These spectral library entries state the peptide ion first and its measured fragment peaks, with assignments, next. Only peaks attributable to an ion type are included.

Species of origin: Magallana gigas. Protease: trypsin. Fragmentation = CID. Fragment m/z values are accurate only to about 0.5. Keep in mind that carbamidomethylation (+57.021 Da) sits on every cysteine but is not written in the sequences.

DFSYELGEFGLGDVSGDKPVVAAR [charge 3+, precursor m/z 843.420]
332.20|3 b(3)-H2O
607.57|5 y(12) 2+
612.54|3 y(6)
636.09|15 y(13) 2+
642.32|5 b(5)
692.72|9 y(14) 2+
721.21|30 y(15) 2+
755.37|18 b(6)
794.71|32 y(16) 2+
812.56|8 b(7)
859.27|10 y(17) 2+
887.77|100 y(18) 2+
941.50|5 b(8)
942.61|4 b(8) M+1
944.33|45 y(19) 2+
1008.85|37 y(20) 2+
1088.42|3 b(9)
1089.90|12 y(21) 2+
1133.88|23 y(22) 2+
Chance of being right: 0.90